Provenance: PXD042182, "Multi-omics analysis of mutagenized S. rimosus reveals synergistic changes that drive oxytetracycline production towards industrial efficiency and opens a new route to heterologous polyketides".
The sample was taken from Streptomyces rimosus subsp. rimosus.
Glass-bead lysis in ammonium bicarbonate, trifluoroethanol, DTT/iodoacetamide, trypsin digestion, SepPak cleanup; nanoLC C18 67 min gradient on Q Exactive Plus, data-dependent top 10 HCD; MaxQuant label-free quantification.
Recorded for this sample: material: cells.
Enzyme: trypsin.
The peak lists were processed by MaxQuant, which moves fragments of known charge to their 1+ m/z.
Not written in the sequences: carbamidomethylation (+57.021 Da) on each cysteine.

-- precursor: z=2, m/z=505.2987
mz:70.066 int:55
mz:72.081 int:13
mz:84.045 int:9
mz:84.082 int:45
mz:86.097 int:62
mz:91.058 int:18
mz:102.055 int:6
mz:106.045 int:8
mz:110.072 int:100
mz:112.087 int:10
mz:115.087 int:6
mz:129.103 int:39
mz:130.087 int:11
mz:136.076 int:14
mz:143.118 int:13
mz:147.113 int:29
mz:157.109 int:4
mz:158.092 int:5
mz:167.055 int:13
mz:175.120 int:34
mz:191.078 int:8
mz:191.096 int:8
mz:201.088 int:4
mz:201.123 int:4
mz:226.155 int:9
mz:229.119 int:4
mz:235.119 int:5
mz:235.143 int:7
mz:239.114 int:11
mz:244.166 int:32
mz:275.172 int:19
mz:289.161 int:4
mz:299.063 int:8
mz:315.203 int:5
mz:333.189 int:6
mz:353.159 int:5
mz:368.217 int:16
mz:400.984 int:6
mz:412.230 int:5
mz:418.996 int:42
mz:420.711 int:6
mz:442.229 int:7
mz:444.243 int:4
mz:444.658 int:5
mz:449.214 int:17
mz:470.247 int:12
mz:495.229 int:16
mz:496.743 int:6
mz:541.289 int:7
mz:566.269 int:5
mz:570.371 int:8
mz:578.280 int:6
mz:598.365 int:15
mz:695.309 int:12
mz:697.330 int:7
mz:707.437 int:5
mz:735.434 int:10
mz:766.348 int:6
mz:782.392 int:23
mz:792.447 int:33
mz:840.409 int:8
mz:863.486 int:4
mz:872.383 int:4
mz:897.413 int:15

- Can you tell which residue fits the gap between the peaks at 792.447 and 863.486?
  The interval measures 71.039 and matches alanine (A), residue mass 71.037.

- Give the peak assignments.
  m/z 72.08: imm. V
m/z 84.05: imm. Q-17
m/z 84.08: imm. K-17
m/z 86.10: imm. L/I
m/z 110.07: imm. H
m/z 112.09: imm. R-17
m/z 129.10: y1-18
m/z 130.09: y1-17
m/z 147.11: y1
m/z 201.12: y2-17
m/z 275.17: y3
m/z 368.22: b6(2+)
m/z 412.23: y4
m/z 570.37: a5
m/z 598.37: b5
m/z 735.43: b6
m/z 792.45: b7
m/z 863.49: b8

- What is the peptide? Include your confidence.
  1. RQLTVHGAK, probability 98%

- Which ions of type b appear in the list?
  b5, b6, b7 and b8.

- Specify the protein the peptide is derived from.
  UvrABC system protein A (uvrA4, A0ABY3Z8P0), residues 676 to 684.